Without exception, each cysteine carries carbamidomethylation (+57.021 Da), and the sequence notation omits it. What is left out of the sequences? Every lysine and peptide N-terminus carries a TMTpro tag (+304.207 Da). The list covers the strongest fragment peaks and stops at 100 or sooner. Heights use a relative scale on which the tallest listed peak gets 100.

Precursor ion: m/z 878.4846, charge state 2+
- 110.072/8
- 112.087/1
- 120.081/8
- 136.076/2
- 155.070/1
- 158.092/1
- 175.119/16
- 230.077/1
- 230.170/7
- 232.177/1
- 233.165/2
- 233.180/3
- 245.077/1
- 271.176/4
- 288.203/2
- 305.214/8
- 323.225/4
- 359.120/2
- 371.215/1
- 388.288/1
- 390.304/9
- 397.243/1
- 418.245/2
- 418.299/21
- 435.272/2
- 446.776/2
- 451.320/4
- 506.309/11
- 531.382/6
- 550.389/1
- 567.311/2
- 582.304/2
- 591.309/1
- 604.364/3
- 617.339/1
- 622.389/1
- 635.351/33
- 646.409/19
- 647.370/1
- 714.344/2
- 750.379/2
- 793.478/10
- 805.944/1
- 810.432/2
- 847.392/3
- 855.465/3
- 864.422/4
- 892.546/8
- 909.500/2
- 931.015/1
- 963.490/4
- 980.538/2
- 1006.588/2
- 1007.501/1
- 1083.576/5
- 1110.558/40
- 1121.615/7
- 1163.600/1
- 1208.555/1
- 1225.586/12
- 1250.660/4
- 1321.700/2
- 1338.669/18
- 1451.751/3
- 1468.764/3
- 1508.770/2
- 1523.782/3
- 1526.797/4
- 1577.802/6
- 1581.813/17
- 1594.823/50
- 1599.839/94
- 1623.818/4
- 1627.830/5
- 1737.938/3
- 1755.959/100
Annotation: y1 +R 175.119, y2 +I 288.203, y3 +F 435.272, y4 +A 506.309, y5 +E 635.351, y6 +D 750.379, y7 +N 864.422, y8 +V 963.490, y9 +F 1110.558, y10 +D 1225.586, y11 +L 1338.669, b1 +L 418.299, b2 +L 531.382, b3 +D 646.409, b4 +F 793.478, b5 +V 892.546, b6 +N 1006.588, b7 +D 1121.615, b8 +E 1250.660, b9 +A 1321.700, b10 +F 1468.764, y1-NH3 158.092, y2-NH3 271.176, y3-NH3 418.245, y5-H2O 617.339, y7-NH3 847.392, y10-NH3 1208.555, a1 390.304, p 1755.959, ND internal 230.077, DE internal 245.077, NDE internal 359.120, R-NH3 immonium 112.087, F immonium 120.081, cleaved tag 305.214
Suggested sequence: LLDFVNDEAFIR
Estimated probability: 99%
Not ruled out: none in contention
Mods: only the fixed ones; Calculated mass: 1754.9528 Da; Intensity explained: 59%; From protein: Alpha-1,4 glucan phosphorylase (LOC103048179, A0A9F2WBX9); Position in protein: 522-533; Neutral mass: 1754.955 Da

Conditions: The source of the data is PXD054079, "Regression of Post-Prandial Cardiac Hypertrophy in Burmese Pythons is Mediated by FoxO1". This sample is of Python bivittatus origin. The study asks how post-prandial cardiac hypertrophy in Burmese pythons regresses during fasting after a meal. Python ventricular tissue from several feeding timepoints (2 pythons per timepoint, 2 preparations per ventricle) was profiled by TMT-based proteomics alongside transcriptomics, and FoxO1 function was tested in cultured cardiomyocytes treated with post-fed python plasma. Sample conditions: material: heart ventricle tissue; mixed: pooled feeding timepoints (TMT multiplex). The proteins underwent trypsin digestion. MS used: Q Exactive HF-X. Fragments with a clear isotope pattern were recalculated as singly charged ions.